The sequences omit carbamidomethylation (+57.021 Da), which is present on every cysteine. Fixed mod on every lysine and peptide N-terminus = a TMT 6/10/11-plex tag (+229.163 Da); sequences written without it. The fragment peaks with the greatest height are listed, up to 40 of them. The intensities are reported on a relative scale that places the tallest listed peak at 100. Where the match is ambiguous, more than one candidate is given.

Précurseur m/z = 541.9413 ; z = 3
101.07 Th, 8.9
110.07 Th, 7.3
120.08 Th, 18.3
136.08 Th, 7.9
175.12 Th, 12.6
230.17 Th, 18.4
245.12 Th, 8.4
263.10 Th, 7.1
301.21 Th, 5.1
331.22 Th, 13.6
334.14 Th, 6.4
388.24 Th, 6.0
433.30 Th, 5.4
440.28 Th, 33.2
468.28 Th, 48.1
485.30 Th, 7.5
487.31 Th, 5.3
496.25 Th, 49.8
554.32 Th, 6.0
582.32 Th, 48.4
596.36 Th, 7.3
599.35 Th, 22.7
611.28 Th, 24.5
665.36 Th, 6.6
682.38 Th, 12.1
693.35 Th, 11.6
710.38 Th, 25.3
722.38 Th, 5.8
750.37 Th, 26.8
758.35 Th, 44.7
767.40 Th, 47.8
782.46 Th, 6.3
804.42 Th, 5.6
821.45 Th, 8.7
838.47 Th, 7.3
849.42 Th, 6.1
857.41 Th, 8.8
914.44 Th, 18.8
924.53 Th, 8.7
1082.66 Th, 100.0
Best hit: THNQGVFDAYSR
Chance of being right: 99%
Other candidates: nothing close
PTMs: only the fixed ones
Formula: C68[13C]4H107N20[15N]O22
Error: +1.0 ppm
Explained intensity: 71%
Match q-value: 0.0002
Species: Staphylococcus aureus
Assigned peaks:
m/z 496.25: y4
m/z 582.32: b3
m/z 468.28: b2
m/z 767.40: b5
m/z 758.35: y6
m/z 440.28: a2
m/z 750.37: b5-NH3
m/z 710.38: b4
m/z 611.28: y5
m/z 914.44: y8
m/z 230.17: cleaved tag
m/z 120.08: imm F
m/z 331.22: b1
m/z 175.12: y1
m/z 682.38: a4
m/z 693.35: b4-NH3
m/z 101.07: imm Q
m/z 857.41: y7
m/z 245.12: y2-NH3
m/z 136.08: imm Y
m/z 110.07: imm H
m/z 263.10: int. FD
m/z 334.14: int. FDA
m/z 554.32: a3

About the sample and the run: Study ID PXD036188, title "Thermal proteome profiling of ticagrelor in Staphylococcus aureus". Taxonomy: Staphylococcus aureus. Two-dimensional thermal proteome profiling (temperature and ticagrelor concentration) was used to find proteins whose stability or abundance changes when Staphylococcus aureus lysate or live cells are exposed to the antiplatelet drug ticagrelor. This was part of a study of drug combinations in Gram-positive bacteria, where ticagrelor synergised with cationic antibiotics. The sample: tmt mix: ticagrelor doses and temperatures (2D thermal proteome profiling). Digestion was done with trypsin. The measurements were made on Q Exactive.